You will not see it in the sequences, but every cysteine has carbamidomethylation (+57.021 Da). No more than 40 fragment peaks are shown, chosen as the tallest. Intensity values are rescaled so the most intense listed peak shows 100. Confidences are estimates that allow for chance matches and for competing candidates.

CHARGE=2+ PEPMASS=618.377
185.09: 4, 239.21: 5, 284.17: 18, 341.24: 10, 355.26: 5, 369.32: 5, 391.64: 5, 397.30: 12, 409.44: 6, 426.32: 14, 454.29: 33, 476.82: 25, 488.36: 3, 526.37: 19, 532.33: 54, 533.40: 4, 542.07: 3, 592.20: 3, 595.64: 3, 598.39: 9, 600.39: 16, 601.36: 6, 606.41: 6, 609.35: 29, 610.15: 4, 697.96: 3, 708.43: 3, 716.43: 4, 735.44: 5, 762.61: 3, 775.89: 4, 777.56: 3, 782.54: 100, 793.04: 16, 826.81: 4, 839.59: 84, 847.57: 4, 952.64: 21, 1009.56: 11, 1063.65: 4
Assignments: {"y6": 598.39, "y8 +PS": 782.54, "y9 +G": 839.59, "y10 +L": 952.64, "y10++": 476.82, "y11++ +V": 526.37, "b2 +AL": 185.09, "b3 +V": 284.17, "b4 +L": 397.30, "b5 +G": 454.29, "b8 +PSP": 735.44, "y3-H2O": 341.24, "a4": 369.32, "a5": 426.32, "prec-H2O++": 609.35}
Proposed peptides: {"ALVLGPSPAALAR": "99%"}
Molecular formula: C56H98N16O15; Explained intensity: 68%; Cleavages seen: 6 of 12; From protein: Replication restart protein PriA (priA, A0A0H3K881); Species: Staphylococcus aureus; Observed mass: 1234.739 Da; Stretches of unproven order: A1-L2, P6-S7, A9-R13

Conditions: This one is from Staphylococcus aureus subsp. aureus str. Newman. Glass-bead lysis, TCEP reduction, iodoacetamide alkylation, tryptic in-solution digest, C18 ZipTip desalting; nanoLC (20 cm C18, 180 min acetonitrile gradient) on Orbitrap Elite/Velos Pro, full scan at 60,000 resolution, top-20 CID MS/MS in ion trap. Recorded for this sample: strain: Newman; material: cells; medium: chemically defined medium without methionine; treatment: methionine addition after methionine deprivation; dose: 10 mM methionine; time: 240 min after methionine addition; method: Orbitrap Elite, label-free. Proteolytic enzyme: trypsin. The fragments were produced by CID. The fragment scans are low resolution (about ±0.5 m/z).